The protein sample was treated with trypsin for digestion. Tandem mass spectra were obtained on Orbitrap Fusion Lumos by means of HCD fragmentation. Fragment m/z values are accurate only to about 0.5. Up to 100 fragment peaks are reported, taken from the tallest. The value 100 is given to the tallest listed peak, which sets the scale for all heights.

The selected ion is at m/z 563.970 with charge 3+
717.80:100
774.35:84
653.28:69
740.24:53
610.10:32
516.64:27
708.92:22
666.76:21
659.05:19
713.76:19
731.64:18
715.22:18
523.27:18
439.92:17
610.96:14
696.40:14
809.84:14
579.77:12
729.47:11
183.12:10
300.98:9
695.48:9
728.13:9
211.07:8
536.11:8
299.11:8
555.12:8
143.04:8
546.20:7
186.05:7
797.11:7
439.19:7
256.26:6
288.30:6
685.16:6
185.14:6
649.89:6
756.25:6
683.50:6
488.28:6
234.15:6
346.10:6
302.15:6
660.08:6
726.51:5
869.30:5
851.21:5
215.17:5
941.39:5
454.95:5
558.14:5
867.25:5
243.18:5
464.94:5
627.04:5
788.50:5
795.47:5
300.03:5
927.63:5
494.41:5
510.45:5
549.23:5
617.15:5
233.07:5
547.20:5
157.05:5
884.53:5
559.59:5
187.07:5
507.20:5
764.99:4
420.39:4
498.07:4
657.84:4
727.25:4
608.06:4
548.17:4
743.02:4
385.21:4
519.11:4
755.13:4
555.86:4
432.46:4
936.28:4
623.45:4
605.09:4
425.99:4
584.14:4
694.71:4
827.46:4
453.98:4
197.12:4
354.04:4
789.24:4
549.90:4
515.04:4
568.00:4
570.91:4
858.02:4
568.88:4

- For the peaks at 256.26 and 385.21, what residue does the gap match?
  Subtraction gives 128.95, which matches the residue mass of glutamate (E) (129.04).

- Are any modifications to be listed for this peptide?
  Negative.

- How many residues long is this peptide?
  Residue count: 16.

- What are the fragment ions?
  143.04 [b(2)], 234.15 [y(2)], 256.26 [b(3)], 385.21 [b(4)], 516.64 [y(14)^3], 523.27 [y(10)^2], 579.77 [y(11)^2], 653.28 [y(12)^2], 708.92 [y(13)-H2O^2], 717.80 [y(13)^2], 774.35 [y(14)^2], 809.84 [y(15)^2]

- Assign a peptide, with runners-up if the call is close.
  1) AAIEFLGHSFANVVSK (confidence 0.99)

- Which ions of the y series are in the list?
  y2, y10, y11, y12, y13, y14 and y15.

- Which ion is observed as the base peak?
  The identity of the m/z 717.80 peak is y(13)^2: the last 13 residues (EFLGHSFANVVSK), charge 2+.

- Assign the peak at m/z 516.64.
  At m/z 516.64 the ion is y(14)^3, which denotes the last 14 residues (IEFLGHSFANVVSK), charge 3+.